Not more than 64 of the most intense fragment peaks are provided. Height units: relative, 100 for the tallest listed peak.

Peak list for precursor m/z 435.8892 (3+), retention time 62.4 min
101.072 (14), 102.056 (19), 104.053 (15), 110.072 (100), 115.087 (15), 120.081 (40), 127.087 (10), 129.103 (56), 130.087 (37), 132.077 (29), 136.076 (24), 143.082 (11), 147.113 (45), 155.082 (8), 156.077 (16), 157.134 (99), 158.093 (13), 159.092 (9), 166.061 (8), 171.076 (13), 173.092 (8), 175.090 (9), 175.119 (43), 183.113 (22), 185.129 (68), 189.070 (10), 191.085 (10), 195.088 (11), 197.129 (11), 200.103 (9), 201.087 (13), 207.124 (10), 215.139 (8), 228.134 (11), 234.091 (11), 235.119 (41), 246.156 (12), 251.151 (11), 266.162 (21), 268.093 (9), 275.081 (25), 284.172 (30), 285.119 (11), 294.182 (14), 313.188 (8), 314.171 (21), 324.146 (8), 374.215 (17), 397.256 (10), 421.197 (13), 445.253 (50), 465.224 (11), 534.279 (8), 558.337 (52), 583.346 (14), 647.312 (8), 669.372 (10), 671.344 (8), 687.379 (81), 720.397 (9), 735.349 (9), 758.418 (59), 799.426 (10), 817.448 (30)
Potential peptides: {"LNC[Carbamidomethyl]TPHWLHK": "99%"}
Mods: carbamidomethylation on C3 | Formula: C59H88N18O14S | Matched intensity: 27% | Source protein: Bifunctional protein PutA (L490_1821, A0ABR4RCS8) | Residues: 25-34 | Protein's organism: Bordetella bronchiseptica
Identified fragments:
- immonium H, 110.072
- y1-H2O, 129.103
- y1-NH3, 130.087
- y1, 147.113
- immonium W, 159.092
- b2, 228.134
- y2-H2O, 266.162
- y2, 284.172
- y3, 397.256
- internal PHW, 421.197
- internal PHWL, 534.279
- internal PHWLH, 671.344
- y5, 720.397
- y6, 817.448
Likely also present: LAELAQAR (2+, m/z 436.25): y1 175.119, b2 185.129, y2 246.156, b3 314.171, y3 374.215, y4 445.253, y5 558.337, y6 687.379, y7 758.418

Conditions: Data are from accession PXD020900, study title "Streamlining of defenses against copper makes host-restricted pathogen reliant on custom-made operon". The sample comes from Bordetella bronchiseptica. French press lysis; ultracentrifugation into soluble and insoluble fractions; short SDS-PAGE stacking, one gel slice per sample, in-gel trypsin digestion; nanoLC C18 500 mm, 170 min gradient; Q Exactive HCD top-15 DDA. Experimental condition: material: cells; medium: Stainer-Scholte medium. The proteins had been digested by trypsin. The data come from Q Exactive.